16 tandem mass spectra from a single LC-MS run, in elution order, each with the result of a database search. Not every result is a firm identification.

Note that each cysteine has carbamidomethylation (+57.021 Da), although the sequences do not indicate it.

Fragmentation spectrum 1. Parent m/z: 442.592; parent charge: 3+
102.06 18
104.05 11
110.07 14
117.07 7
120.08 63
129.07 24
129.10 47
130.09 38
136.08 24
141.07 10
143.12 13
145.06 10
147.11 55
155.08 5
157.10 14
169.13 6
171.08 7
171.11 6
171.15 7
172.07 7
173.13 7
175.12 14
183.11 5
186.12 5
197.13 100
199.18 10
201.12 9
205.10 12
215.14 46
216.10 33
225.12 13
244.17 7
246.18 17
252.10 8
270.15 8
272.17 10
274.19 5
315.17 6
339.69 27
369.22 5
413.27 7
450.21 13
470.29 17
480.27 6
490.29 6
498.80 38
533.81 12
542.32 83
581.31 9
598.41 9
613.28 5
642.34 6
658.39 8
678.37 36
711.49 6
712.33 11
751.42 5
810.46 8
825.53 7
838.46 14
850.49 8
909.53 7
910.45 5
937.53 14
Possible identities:
* Q(+0.98)LSGNNIRPVVK - 75%
* QLSGNNIRPVVK as its M+1 isotope - 20%
The 1 Da shift has two readings: isotope or deamidation.
Protein's organism: Homo sapiens
Fragment ions for the leading candidate: y10 2+ at 542.32 | y1 at 147.11 | y1-H2O at 129.10 | a2 at 215.14 | y9 2+ at 498.80 | y1-NH3 at 130.09 | a1 at 102.06 | y8 2+ at 470.29 | y2 at 246.18 | b2-H2O at 225.12 | y10-NH3 2+ at 533.81 | y5 at 598.41 | y3 2+ at 173.13 | y7 2+ at 413.27 | y7 at 825.53 | y6 at 711.49 | y9-NH3 2+ at 490.29

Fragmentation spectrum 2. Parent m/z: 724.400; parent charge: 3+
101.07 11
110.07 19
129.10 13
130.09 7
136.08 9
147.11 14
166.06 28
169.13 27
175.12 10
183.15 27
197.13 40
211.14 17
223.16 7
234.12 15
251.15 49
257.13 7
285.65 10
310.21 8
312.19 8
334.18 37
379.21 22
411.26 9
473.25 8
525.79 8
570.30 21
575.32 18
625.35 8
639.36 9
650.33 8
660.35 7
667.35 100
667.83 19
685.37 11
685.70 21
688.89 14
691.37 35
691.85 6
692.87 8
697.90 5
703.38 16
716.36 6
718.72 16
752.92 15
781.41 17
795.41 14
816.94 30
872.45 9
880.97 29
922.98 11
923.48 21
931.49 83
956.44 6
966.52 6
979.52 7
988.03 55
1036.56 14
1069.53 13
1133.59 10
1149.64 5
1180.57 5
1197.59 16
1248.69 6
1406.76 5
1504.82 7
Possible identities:
* VPLTQATRGPQVQQPPPSNR - 90%
Protein's organism: Homo sapiens
Fragment ions: y6 at 667.35 | y17 2+ at 931.49 | y18 2+ at 988.03 | b2 at 197.13 | y6 2+ at 334.18 | y19 3+ at 691.37 | y15 2+ at 816.94 | y16 2+ at 880.97 | internal PL-CO at 183.15 | a2 at 169.13 | y5 at 570.30 | y8 at 923.48 | b11 2+ at 575.32 | internal PL at 211.14 | y14 2+ at 781.41 | prec-NH3 3+ at 718.72 | b14 2+ at 752.92 | y19 2+ at 1036.56 | b13 2+ at 688.89 | y7 at 795.41 | imm. Q at 101.07 | y17-NH3 2+ at 922.98 | y5 2+ at 285.65 | y1 at 175.12 | b4 at 411.26 | y16-NH3 2+ at 872.45 | internal PLT at 312.19 | y6-NH3 at 650.33 | b3 at 310.21 | y4 at 473.25 | y18-NH3 2+ at 979.52 | b14 at 1504.82 | internal QQ at 257.13 | b11 at 1149.64

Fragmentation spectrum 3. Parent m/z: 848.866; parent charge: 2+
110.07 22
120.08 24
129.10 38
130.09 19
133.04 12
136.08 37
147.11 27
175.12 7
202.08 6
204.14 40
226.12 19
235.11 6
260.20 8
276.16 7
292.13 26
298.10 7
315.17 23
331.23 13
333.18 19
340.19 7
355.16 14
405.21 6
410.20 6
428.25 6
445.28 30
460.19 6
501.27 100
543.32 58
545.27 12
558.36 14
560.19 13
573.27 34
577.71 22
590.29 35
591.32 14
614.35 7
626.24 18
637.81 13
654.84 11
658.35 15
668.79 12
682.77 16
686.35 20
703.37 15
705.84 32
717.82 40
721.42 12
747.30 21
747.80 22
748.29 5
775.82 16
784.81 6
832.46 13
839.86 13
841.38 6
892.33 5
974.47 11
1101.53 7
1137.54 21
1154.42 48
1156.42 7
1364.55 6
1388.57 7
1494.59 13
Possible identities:
* FDCHYCRDPLQ(+0.98)GK - 99%
Protein's organism: Homo sapiens
Fragment ions: y5 at 543.32 | b8 at 1154.42 | y2 at 204.14 | y11 2+ at 717.82 | y1-H2O at 129.10 | imm. Y at 136.08 | y1 at 147.11 | imm. F at 120.08 | y3-H2O at 315.17 | imm. H at 110.07 | b8 2+ at 577.71 | b11 2+ 13C at 747.80 | b11 2+ at 747.30 | y9 at 1137.54 | y3 at 333.18 | y1-NH3 at 130.09 | b9 2+ at 626.24 | b10 2+ at 682.77 | b12 2+ at 775.82 | y6 at 658.35 | prec-H2O 2+ at 839.86 | b4 at 560.19 | y10 2+ at 637.81 | imm. C(cam) at 133.04 | y8 at 974.47 | internal CH at 298.10 | internal PLQ(+0.98) at 340.19 | a2 at 235.11 | y4-H2O at 428.25 | b10 at 1364.55

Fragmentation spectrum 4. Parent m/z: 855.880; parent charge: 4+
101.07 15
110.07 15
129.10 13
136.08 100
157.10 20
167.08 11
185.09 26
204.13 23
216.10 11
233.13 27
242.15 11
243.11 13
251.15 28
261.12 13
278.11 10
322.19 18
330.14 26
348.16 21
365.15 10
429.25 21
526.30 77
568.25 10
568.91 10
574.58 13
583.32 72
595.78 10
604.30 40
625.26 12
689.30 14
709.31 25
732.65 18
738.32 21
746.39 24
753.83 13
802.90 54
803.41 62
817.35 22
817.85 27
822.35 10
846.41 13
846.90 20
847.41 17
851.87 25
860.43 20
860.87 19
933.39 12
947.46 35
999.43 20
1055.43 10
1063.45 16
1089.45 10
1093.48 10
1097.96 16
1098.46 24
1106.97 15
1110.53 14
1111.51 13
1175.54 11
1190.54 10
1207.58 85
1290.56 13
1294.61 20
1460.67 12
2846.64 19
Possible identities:
* PSYGSGYQSHQGQQQSYNQSPYSNYGPPQGK as its M+1 isotope - 90%
Protein's organism: Homo sapiens
Fragment ions: imm. Y at 136.08 | y11 at 1207.58 | y5 at 526.30 | y6 at 583.32 | y11 2+ at 604.30 | y9 at 947.46 | b15 2+ 13C at 817.85 | internal PY-CO at 233.13 | b3-H2O at 330.14 | b2 at 185.09 | b16-H2O 2+ at 851.87 | y7 at 746.39 | b20-NH3 2+ at 1098.46 | y2 at 204.13 | b15 2+ at 817.35 | y4 at 429.25 | b3 at 348.16 | a2 at 157.10 | y12 at 1294.61 | b18 2+ at 999.43 | y8 at 860.43 | b16 2+ at 860.87 | b20-H2O 2+ at 1097.96 | b19 2+ at 1063.45 | b20 2+ at 1106.97 | imm. Q at 101.07 | imm. H at 110.07 | b13 2+ at 689.30 | y10 at 1110.53 | internal PY at 261.12 | internal NQ at 243.11 | y1-H2O at 129.10 | b12 2+ at 625.26 | b17-H2O 2+ at 933.39 | internal QS at 216.10 | b2-H2O at 167.08 | internal YN at 278.11 | b8-H2O at 822.35 | internal SYN at 365.15 | y11-NH3 2+ at 595.78

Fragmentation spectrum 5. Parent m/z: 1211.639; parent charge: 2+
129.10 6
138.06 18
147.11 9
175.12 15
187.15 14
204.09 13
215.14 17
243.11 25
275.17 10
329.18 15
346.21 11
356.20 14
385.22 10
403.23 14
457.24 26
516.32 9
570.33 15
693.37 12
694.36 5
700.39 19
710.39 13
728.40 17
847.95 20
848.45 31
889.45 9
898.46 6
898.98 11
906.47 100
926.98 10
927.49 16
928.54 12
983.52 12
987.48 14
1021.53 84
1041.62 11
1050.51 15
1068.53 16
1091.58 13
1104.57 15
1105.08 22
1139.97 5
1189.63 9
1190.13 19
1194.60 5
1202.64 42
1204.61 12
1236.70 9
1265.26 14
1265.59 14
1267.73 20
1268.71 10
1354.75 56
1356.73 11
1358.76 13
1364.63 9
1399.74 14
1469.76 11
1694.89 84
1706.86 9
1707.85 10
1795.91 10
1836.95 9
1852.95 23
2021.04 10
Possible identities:
* TLNQLGTPQDSPELRQQLQQK - 99%
Protein's organism: Homo sapiens
Fragment ions: y14 at 1694.89 | y11 at 1354.75 | prec-H2O 2+ at 1202.64 | y14 2+ 13C at 848.45 | b4 at 457.24 | internal NQ at 243.11 | y16 at 1852.95 | y10 at 1267.73 | y14 2+ at 847.95 | b2 at 215.14 | b7 at 728.40 | y16 2+ 13C at 927.49 | b10 at 1068.53 | b5 at 570.33 | y19 2+ at 1104.57 | b3 at 329.18 | internal LNQ at 356.20 | y3 at 403.23 | a2 at 187.15 | b7-H2O at 710.39 | y7 at 928.54 | y17 2+ at 983.52 | y12 at 1469.76 | y8 at 1041.62 | y3-H2O at 385.22 | y16 2+ at 926.98 | y2 at 275.17 | y4 at 516.32 | y1 at 147.11 | b13-NH3 at 1364.63 | y1-H2O at 129.10 | y15 2+ at 898.46

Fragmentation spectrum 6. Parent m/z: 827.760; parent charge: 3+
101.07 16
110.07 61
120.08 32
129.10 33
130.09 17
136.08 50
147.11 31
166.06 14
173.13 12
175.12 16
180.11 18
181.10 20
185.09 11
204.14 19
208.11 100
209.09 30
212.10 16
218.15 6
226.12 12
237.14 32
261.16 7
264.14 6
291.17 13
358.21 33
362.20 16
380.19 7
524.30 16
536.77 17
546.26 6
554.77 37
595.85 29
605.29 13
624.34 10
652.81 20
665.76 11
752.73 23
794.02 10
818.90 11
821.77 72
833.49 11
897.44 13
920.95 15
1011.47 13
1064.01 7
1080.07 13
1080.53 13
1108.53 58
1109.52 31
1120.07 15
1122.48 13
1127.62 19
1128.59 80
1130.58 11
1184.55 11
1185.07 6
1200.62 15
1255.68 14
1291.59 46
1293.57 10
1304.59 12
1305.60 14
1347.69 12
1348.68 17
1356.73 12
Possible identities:
* QPPPSIRLPSAQTPNGTDYVASGK - 90%
Protein's organism: Homo sapiens
Fragment ions: b2-H2O at 208.11 | y22 2+ at 1128.59 | prec-H2O 3+ at 821.77 | y11 at 1108.53 | imm. Y at 136.08 | y11 2+ at 554.77 | y1-H2O at 129.10 | y1 at 147.11 | b2-NH3 at 209.09 | y22 3+ at 752.73 | b11-NH3 at 1127.62 | y2 at 204.14 | y1-NH3 at 130.09 | a1 at 101.07 | internal PN at 212.10 | y4 at 362.20 | y22-NH3 2+ at 1120.07 | b18-NH3 2+ at 920.95 | b12-NH3 at 1255.68 | y12 2+ at 605.29 | y3 at 291.17 | y9 at 897.44 | y21 2+ at 1080.07 | y10 at 1011.47 | b13-NH3 at 1356.73 | b2 at 226.12 | internal PS at 185.09 | b22-H2O 2+ at 1130.58 | y6 at 624.34 | y11-NH3 2+ at 546.26

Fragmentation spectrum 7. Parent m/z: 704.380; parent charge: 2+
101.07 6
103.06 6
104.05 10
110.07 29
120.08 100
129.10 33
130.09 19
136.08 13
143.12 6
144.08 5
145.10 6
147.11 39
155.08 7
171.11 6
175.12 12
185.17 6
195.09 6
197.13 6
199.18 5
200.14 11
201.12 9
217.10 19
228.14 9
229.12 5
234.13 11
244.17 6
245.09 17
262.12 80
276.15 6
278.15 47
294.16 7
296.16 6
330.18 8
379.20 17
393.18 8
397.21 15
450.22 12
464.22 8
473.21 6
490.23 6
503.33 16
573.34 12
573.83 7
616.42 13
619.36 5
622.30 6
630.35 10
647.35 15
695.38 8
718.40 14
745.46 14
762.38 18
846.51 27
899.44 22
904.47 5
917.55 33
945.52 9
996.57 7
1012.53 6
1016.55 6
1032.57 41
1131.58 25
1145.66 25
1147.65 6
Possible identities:
* FNLDATELSIRK as its M+1 isotope - 90%
Protein's organism: Homo sapiens
Fragment ions: imm. F at 120.08 | b2 at 262.12 | y9 at 1032.57 | y1 at 147.11 | y1-H2O at 129.10 | y8 at 917.55 | y7 at 846.51 | y10 at 1145.66 | y1-NH3 at 130.09 | b2-NH3 at 245.09 | y4 at 503.33 | y6 at 745.46 | y5 at 616.42 | y10 2+ at 573.34 | internal NL-CO at 200.14 | a2 at 234.13 | y11 2+ at 630.35 | internal NL at 228.14 | internal LS at 201.12 | prec-NH3 2+ at 695.38 | b4-NH3 at 473.21 | b4 at 490.23 | internal LD at 229.12

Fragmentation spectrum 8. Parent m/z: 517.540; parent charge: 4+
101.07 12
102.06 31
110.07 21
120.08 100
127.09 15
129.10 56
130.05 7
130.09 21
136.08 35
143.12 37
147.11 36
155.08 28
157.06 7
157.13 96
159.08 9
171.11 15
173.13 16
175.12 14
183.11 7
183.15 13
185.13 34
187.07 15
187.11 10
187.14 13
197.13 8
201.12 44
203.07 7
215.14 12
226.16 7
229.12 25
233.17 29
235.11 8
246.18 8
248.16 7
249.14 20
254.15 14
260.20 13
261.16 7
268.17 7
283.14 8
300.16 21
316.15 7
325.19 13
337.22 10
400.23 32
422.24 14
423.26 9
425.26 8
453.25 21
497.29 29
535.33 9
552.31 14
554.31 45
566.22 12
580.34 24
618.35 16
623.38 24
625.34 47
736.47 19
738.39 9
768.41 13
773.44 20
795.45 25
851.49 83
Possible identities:
* GLPGVAGAVGEPGPLGIAGPPGAR - 90%
Protein's organism: Homo sapiens
Fragment ions: y7 at 625.34 | y6 at 554.31 | a2 at 143.12 | y4 at 400.23 | imm. E at 102.06 | y5 at 497.29 | y9 at 795.45 | y13 2+ at 580.34 | internal PGVAGA at 453.25 | y5 2+ at 249.14 | b2 at 171.11 | b7 at 552.31 | y1 at 175.12 | internal PGPLG at 422.24 | internal PGV at 254.15 | b4 at 325.19 | internal PGPLGI at 535.33 | b3 at 268.17

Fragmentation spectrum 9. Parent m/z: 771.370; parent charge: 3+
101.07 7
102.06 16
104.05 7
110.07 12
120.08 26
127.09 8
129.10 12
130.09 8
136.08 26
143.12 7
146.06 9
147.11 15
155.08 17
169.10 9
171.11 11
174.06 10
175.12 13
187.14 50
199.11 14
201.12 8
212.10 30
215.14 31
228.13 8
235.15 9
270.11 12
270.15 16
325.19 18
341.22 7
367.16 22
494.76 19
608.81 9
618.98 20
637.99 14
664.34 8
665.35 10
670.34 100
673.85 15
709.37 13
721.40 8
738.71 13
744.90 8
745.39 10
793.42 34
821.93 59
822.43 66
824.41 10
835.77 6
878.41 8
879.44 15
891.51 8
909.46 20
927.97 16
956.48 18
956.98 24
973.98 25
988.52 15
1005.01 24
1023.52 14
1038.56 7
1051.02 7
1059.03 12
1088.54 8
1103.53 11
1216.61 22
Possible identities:
* (+43.01)-MEPGPDGPAASGPAAIREGWFR - 90%
Protein's organism: Homo sapiens
Fragment ions: y20 3+ at 670.34 | y16 2+ 13C at 822.43 | y16 2+ at 821.93 | y15 2+ at 793.42 | imm. F at 120.08 | y19 2+ 13C at 956.98 | y20 2+ at 1005.01 | internal PGPD at 367.16 | y19 2+ at 956.48 | imm. E at 102.06 | y18 2+ at 927.97 | y12 2+ at 673.85 | y17 2+ at 879.44 | y19 3+ at 637.99 | y1 at 175.12 | y13 2+ at 709.37 | internal GPD at 270.11 | y12-NH3 2+ at 665.35 | y14 2+ at 744.90 | imm. M at 104.05

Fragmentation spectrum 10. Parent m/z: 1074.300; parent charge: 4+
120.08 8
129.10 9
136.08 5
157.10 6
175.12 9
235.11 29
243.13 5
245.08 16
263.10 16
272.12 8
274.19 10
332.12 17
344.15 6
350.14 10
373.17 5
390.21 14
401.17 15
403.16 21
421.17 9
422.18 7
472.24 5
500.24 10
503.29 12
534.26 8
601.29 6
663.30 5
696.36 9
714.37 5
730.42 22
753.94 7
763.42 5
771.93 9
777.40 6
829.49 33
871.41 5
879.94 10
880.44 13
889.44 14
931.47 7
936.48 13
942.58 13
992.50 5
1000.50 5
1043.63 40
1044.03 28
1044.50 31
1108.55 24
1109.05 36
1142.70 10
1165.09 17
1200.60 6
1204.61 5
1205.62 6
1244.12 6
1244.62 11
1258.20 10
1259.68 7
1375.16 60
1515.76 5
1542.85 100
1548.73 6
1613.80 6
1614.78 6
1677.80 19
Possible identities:
* (+42.01)-LLSQSDSKSSKLTKDFSALESQLQDTQELLQEENRQK - 90%
Protein's organism: Homo sapiens
Fragment ions: y23 2+ at 1375.16 | y18 2+ 13C at 1109.05 | y17 2+ at 1044.03 | y18 2+ at 1108.55 | internal DFS-H2O at 332.12 | y19 2+ at 1165.09 | y15 2+ at 936.48 | y14 2+ 13C at 880.44 | y21 2+ 13C at 1244.62 | y14 2+ at 879.94 | internal LQEE at 500.24 | internal DFS at 350.14 | y17 3+ at 696.36 | internal DFSA at 421.17 | y1-H2O at 129.10 | imm. F at 120.08 | y7 at 931.47 | b23-H2O 2+ at 1259.68 | y20 2+ at 1200.60 | y13-NH3 at 1613.80 | y21 2+ at 1244.12 | y11 3+ at 472.24 | y16 2+ at 1000.50 | y12 at 1515.76 | y14-NH3 2+ at 871.41

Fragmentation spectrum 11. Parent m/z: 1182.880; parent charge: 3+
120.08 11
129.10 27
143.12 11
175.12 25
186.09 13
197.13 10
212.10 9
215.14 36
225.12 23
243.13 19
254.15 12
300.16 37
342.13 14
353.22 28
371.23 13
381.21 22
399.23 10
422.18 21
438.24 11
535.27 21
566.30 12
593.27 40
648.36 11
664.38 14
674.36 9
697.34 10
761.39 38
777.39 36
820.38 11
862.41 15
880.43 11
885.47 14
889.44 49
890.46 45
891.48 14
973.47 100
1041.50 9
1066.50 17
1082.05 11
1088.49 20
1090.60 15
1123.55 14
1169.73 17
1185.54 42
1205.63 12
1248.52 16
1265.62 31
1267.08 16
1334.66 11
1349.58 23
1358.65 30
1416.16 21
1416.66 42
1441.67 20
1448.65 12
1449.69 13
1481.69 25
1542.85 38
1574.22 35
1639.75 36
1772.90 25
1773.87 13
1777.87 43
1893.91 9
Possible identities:
* ELGVGQMDWGNNLGLRDLEVTCDPDSGGSQGLR as its M+1 isotope - 90%
Protein's organism: Homo sapiens
Fragment ions: y10 at 973.47 | y26 2+ 13C at 1416.66 | y8 at 761.39 | b3 at 300.16 | a2 at 215.14 | y29 2+ at 1574.22 | y24 2+ at 1265.62 | y25 2+ at 1358.65 | y27 2+ at 1481.69 | y1 at 175.12 | b2-H2O at 225.12 | y13 at 1349.58 | b4-H2O at 381.21 | y26 2+ at 1416.16 | y11 at 1088.49 | b2 at 243.13 | y20 2+ at 1066.50 | y12 at 1248.52 | b16-NH3 2+ at 862.41 | internal GQ at 186.09 | a4 at 371.23 | y14 at 1448.65 | b6-H2O at 566.30 | b5-H2O at 438.24 | b4 at 399.23 | b7-H2O at 697.34 | y7 at 674.36

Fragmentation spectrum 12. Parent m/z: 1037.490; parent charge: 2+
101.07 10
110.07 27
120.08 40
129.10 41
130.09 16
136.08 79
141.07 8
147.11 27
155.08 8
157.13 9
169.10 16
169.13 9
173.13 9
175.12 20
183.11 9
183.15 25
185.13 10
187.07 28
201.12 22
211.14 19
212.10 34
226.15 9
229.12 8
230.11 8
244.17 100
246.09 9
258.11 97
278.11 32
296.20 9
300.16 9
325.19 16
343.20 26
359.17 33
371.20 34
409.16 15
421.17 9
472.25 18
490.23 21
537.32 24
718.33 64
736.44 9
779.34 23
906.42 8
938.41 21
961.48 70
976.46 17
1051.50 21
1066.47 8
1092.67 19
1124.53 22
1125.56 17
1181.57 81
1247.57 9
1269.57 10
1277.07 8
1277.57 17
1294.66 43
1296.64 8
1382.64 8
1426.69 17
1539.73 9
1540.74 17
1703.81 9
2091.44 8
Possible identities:
* ADAIYNMIGYPNFIMDPK as its M+1 isotope - 45%
* ADAIYN(+0.98)MIGYPNFIMDPK - 45%
The 1 Da shift has two readings: isotope or deamidation.
Protein's organism: Homo sapiens
Fragment ions for the leading candidate: y2 at 244.17 | b3 at 258.11 | y10 at 1181.57 | imm. Y at 136.08 | y8 at 961.48 | internal PNFIMD at 718.33 | y11 at 1294.66 | y1-H2O at 129.10 | imm. F at 120.08 | internal PN at 212.10 | b4 at 371.20 | internal PNF at 359.17 | internal YN at 278.11 | b2 at 187.07 | y1 at 147.11 | a4 at 343.20 | b7 at 779.34 | y4 at 490.23 | internal PNFI at 472.25 | y13 13C at 1540.74 | y1-NH3 at 130.09 | internal YNM at 409.16 | internal AI at 185.13 | internal AI-CO at 157.13 | internal DAI at 300.16 | y2-H2O at 226.15 | internal NM at 246.09 | y13 at 1539.73 | a3 at 230.11

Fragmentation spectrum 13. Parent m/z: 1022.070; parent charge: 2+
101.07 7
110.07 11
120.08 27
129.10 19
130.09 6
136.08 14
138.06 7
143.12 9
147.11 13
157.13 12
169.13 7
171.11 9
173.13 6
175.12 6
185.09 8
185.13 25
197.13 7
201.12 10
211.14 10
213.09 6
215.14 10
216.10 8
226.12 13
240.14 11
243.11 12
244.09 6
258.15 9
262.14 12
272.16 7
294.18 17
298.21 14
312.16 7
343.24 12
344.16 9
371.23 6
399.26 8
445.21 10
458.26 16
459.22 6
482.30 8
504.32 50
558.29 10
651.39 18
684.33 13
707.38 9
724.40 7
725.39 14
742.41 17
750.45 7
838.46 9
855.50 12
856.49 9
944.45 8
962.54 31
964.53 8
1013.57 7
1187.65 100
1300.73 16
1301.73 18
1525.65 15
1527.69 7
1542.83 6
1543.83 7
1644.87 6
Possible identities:
* ALLTTNQLPQPDVFPLFK as its M+1 isotope - 90%
Protein's organism: Homo sapiens
Fragment ions: y10 at 1187.65 | y4 at 504.32 | y8 at 962.54 | imm. F at 120.08 | b2 at 185.13 | y1-H2O at 129.10 | y5 at 651.39 | y11 13C at 1301.73 | b7 at 742.41 | y2 at 294.18 | y11 at 1300.73 | b3 at 298.21 | b7-NH3 at 725.39 | internal PQ at 226.12 | internal PQPDVF at 684.33 | y1 at 147.11 | b8 at 855.50 | a2 at 157.13 | internal NQ at 243.11 | internal TTNQ at 445.21 | internal LT at 215.14 | internal LP at 211.14 | b8-NH3 at 838.46 | internal TNQ at 344.16 | b4 at 399.26 | internal PD-CO at 185.09 | b5-H2O at 482.30 | internal TN at 216.10 | internal PDV at 312.16 | b7-H2O at 724.40 | internal LT-H2O at 197.13 | y6 at 750.45 | y13 13C at 1543.83 | imm. Q at 101.07 | internal PD at 213.09 | y13 at 1542.83 | y1-NH3 at 130.09

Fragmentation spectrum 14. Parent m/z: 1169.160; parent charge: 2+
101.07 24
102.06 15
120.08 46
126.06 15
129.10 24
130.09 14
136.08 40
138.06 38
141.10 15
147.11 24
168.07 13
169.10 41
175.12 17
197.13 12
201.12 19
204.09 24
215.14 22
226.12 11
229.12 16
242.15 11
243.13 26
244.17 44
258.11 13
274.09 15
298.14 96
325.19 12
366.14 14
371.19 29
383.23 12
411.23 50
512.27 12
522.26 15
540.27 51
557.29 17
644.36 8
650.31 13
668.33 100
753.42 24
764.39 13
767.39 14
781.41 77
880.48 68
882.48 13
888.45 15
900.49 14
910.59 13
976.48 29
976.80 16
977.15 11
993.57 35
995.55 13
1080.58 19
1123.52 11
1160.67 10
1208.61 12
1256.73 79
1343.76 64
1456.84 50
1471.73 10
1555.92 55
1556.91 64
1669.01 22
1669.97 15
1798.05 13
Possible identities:
* PAELEQIVLSPAFILAAESLPK as its M+1 isotope - 90%
Protein's organism: Homo sapiens
Fragment ions: b6 at 668.33 | b3 at 298.14 | y12 at 1256.73 | b7 at 781.41 | b8 at 880.48 | y15 13C at 1556.91 | y13 at 1343.76 | y15 at 1555.92 | b5 at 540.27 | y14 at 1456.84 | b4 at 411.23 | imm. F at 120.08 | y2 at 244.17 | b2 at 169.10 | b9 at 993.57 | internal LEQ at 371.19 | internal EL at 243.13 | y1 at 147.11 | y1-H2O at 129.10 | imm. Q at 101.07 | a7 at 753.42 | y16 at 1669.01 | internal EL-CO at 215.14 | internal LS at 201.12 | imm. E at 102.06 | b5-H2O at 522.26 | a2 at 141.10 | y1-NH3 at 130.09 | b6-H2O at 650.31 | internal EQ at 258.11 | b7-NH3 at 764.39 | a4 at 383.23 | a5 at 512.27 | internal QI at 242.15 | y6 at 644.36

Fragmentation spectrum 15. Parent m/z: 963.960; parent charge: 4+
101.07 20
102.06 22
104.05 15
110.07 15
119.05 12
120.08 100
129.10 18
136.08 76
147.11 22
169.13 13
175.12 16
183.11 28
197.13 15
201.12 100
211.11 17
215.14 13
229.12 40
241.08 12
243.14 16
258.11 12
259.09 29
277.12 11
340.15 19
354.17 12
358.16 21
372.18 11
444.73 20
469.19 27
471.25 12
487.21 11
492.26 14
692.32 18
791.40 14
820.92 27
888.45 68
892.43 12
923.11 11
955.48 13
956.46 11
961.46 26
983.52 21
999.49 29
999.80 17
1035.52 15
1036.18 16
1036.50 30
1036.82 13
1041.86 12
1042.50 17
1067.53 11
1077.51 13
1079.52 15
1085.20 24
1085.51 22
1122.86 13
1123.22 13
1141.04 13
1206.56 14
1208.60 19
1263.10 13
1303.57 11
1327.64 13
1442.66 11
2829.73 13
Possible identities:
* EVEELEQLTQQLMQDMEHPQRQNVAVNELCGR as its M+1 isotope - 85%
Protein's organism: Homo sapiens
Fragment ions: a2 at 201.12 | b2 at 229.12 | y14 2+ at 820.92 | b4-H2O at 469.19 | y24 3+ at 961.46 | a1 at 102.06 | b3 at 358.16 | imm. Q at 101.07 | b3-H2O at 340.15 | b2-H2O at 211.11 | y1 at 175.12 | imm. M at 104.05 | imm. H at 110.07 | b26 3+ at 1035.52 | y20 2+ at 1206.56 | y19 2+ at 1141.04 | b11 at 1327.64 | y21 2+ at 1263.10 | internal EEL-H2O at 354.17 | b4 at 487.21 | internal EEL at 372.18

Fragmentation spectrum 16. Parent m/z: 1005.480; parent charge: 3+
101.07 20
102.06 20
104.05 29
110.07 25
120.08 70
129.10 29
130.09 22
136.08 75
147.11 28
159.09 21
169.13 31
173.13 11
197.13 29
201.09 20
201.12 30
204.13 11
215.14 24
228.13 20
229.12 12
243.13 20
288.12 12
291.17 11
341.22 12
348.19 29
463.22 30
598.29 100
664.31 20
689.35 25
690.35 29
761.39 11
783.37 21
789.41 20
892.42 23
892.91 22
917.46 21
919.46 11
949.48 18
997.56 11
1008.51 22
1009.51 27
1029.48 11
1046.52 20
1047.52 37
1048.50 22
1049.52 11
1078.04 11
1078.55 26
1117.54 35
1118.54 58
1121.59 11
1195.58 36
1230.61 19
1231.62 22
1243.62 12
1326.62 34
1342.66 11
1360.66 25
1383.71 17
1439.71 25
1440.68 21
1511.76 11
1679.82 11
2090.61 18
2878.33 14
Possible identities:
* PVAHIDQFTADMLGSAELAEEVNLN(+0.98)GSGK - 90%
Protein's organism: Homo sapiens
Fragment ions: b11 2+ at 598.29 | imm. F at 120.08 | y11 at 1118.54 | b11 at 1195.58 | b12 at 1326.62 | a2 at 169.13 | internal ID-CO at 201.12 | y5 at 463.22 | y4 at 348.19 | imm. M at 104.05 | y1-H2O at 129.10 | b2 at 197.13 | y1 at 147.11 | b9 at 1009.51 | b13 at 1439.71 | y13 at 1360.66 | imm. H at 110.07 | internal EL-CO at 215.14 | b17 2+ at 892.42 | y12 at 1231.62 | y1-NH3 at 130.09 | b15-H2O 2+ at 783.37 | internal NL at 228.13 | imm. Q at 101.07 | y8 at 789.41 | internal EL at 243.13 | imm. E at 102.06 | internal AE at 201.09 | internal ID at 229.12 | internal TAD at 288.12 | y2 at 204.13 | b7 at 761.39 | y10-H2O at 1029.48 | y13-H2O at 1342.66 | y3 at 291.17

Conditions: The sample under study is from Homo sapiens. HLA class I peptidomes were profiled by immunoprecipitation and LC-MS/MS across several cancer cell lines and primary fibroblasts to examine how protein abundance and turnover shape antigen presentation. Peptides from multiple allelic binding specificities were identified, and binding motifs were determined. Recorded for this sample: material: cells; extract: HLA class I bound peptides (immunoprecipitation); fraction: SCX fraction 2. The technique used to fragment the peptides was HCD.